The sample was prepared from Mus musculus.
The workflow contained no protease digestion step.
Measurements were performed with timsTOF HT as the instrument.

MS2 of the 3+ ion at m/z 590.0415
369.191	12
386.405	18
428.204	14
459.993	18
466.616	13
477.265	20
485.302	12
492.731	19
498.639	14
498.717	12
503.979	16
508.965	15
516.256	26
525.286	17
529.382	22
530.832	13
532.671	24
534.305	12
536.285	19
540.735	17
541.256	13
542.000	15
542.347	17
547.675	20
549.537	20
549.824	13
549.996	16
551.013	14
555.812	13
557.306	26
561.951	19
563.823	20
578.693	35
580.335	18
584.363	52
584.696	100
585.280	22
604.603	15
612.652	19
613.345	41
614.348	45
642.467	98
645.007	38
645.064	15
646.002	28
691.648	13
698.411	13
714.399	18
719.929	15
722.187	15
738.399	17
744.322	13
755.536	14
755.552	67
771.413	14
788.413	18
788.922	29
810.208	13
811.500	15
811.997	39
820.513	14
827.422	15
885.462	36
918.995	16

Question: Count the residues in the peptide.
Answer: Its length is 15 residues.

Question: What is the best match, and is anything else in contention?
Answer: [Gln->pyro-Glu]-QVRFVTGNKILRILK
Assignment confidence: 99%

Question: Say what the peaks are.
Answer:
- 529.382: y4
- 563.823: b10 2+
- 584.363: prec-NH3 3+
- 584.696: prec-NH3 3+ iso1
- 613.345: b5
- 642.467: y5
- 698.411: b12 2+
- 714.399: b6
- 755.552: y6
- 771.413: b7
- 811.500: b14 2+
- 885.462: b8

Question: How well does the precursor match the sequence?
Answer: Computed m/z 590.0367, giving +8.1 ppm error.

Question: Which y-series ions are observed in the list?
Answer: y4, y5 and y6.